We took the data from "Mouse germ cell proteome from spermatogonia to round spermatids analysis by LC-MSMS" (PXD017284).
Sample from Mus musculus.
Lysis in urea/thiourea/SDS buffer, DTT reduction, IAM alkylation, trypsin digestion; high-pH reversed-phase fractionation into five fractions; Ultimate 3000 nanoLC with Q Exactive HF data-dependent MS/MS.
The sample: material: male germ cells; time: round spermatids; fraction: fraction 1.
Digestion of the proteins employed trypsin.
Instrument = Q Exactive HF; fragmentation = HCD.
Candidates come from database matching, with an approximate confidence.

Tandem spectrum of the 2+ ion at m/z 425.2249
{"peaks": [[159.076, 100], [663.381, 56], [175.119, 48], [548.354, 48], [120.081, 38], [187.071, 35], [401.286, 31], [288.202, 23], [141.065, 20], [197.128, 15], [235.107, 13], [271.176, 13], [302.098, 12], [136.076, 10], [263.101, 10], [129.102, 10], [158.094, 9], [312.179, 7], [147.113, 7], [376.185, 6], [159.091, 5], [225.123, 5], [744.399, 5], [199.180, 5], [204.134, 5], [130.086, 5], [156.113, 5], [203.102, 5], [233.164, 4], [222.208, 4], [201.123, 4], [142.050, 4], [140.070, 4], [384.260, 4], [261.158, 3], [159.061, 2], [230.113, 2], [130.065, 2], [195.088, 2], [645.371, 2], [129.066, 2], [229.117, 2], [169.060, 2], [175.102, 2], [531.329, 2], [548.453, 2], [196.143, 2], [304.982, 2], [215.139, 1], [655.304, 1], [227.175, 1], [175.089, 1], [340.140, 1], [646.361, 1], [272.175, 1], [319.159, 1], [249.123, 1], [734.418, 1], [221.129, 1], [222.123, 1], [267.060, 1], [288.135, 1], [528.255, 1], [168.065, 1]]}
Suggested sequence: DADFLLR
Chance of being right: 99%
Also possible: n/a
Modifications: none | Intensity explained: 75% | Bonds covered: 6 of 6 | Protein match: Calpain-11 (Capn11, Q6J756) | Precursor neutral mass: 848.435 Da | Residues whose order the peaks leave open: none
Peak labels: 120.081 [imm(F)] | 158.094 [y1-NH3] | 159.076 [a2] | 169.060 [b2-H2O] | 175.119 [y1] | 187.071 [b2] | 199.180 [LL-CO internal] | 227.175 [LL internal] | 233.164 [FL-CO internal] | 235.107 [DF-CO internal] | 261.158 [FL internal] | 263.101 [DF internal] | 271.176 [y2-NH3] | 288.202 [y2] | 302.098 [b3] | 376.185 [DFL internal] | 384.260 [y3-NH3] | 401.286 [y3] | 531.329 [y4-NH3] | 548.354 [y4] | 645.371 [y5-H2O] | 663.381 [y5] | 734.418 [y6]